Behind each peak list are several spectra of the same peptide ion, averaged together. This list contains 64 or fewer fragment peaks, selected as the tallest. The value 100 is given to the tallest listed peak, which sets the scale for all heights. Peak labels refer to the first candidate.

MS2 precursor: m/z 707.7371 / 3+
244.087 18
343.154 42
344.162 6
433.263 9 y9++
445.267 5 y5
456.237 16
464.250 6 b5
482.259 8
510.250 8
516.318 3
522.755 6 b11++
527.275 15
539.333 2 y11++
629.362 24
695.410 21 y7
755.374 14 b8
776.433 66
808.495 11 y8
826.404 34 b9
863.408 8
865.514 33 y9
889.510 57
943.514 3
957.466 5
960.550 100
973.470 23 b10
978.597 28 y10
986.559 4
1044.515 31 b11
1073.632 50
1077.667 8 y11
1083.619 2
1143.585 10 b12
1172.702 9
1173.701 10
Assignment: AAAHLSGFAFAVIGIIHLAGGK, 0.90
Modifications: none
Explained intensity: 35%
Bond coverage: 10 of 21
Stretches of unproven order: A1-L5, S6-F8, I16-H17, L18-K22

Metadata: The sample comes from Zea mays. Ion dissociation was performed by CID.